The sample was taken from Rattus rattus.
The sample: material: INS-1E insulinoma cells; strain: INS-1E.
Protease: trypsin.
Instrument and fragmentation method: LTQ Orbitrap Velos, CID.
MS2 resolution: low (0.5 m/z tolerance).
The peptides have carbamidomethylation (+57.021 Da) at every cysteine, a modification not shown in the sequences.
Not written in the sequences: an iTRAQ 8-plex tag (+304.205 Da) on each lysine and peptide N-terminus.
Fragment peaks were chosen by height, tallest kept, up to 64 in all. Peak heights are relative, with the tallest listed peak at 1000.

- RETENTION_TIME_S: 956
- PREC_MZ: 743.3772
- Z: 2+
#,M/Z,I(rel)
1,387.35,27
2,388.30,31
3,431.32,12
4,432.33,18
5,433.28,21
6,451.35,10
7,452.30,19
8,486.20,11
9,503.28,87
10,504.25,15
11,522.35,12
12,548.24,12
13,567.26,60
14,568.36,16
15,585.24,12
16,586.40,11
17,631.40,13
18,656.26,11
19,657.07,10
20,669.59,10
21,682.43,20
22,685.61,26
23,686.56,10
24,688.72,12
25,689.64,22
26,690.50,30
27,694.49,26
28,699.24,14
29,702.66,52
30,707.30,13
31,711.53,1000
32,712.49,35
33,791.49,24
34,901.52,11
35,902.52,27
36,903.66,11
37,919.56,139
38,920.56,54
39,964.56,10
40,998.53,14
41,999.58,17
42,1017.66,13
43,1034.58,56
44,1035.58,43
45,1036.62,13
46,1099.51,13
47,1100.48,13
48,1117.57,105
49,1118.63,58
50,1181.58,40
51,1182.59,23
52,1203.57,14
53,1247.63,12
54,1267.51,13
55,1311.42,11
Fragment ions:
387.35,y(3)
690.50,y(6)
791.49,y(7)
919.56,y(8)
1034.58,y(9)
567.26,b(2)
902.52,y(8)-NH3
568.36,b(2) M+1
903.66,y(8)-NH3 M+1
920.56,y(8) M+1
1035.58,y(9) M+1
Proposed peptides:
1) M[Oxidation]DQTSSEIVR [high]
Molecular formula: C53[13C]7H104N17[15N]O23S; Theoretical neutral mass: 1484.7448 Da; Mass error: -3.3 ppm; Matched intensity: 20%; Order taken from the database: S5-E7, I8-R10